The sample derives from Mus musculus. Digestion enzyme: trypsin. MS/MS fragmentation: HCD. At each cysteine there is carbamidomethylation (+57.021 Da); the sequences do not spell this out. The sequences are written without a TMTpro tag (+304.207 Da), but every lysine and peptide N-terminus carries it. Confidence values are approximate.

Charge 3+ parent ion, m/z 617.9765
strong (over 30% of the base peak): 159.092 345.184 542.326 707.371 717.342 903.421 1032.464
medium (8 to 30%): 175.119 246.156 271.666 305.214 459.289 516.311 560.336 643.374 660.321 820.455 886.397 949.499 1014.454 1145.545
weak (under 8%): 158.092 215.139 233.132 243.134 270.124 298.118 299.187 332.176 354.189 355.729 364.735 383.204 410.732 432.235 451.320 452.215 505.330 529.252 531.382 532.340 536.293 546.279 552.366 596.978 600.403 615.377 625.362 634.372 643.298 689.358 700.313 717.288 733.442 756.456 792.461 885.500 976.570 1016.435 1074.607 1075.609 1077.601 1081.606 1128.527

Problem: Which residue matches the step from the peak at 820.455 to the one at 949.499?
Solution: The spacing of 129.044 matches glutamate (E), whose residue mass is 129.043.

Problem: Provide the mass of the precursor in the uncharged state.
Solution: 1850.908 Da, found by subtracting 1.00728 from the m/z and multiplying the difference by 3.

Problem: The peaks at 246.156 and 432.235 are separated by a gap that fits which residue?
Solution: Taking the difference yields 186.079, in agreement with tryptophan (W), residue mass 186.079.

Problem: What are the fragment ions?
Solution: 175.119 y(1) +R | 246.156 y(2) +A | 432.235 y(3) +W | 546.279 y(4) +N | 660.321 y(5) +N | 717.342 y(6) +G | 903.421 y(7) +W | 452.215 y(7)^2+ | 1032.464 y(8) +E | 1145.545 y(9) +I | 459.289 b(2) +PG | 560.336 b(3) +T | 707.371 b(4) +M(ox) | 820.455 b(5) +I | 949.499 b(6) +E | 158.092 y(1)-NH3 | 529.252 y(4)-NH3 | 643.298 y(5)-NH3 | 700.313 y(6)-NH3 | 886.397 y(7)-NH3 | 1014.454 y(8)-H2O | 1128.527 y(9)-NH3 | 542.326 b(3)-H2O | 643.374 b(4)-CH4SO | 689.358 b(4)-H2O | 756.456 b(5)-CH4SO | 885.500 b(6)-CH4SO | 532.340 a(3) | 792.461 a(5) | 215.139 int IE-CO | 243.134 int IE | 159.092 imm(W) | 305.214 whole tag

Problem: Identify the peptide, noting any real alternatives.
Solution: PGTM(ox)IEWGNNWAR, probability 98%

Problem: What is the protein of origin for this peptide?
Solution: Protein NipSnap homolog 1 (Nipsnap1, O55125), residues 194 to 206.

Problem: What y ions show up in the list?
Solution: y1, y2, y3, y4, y5, y6, y7, y8 and y9.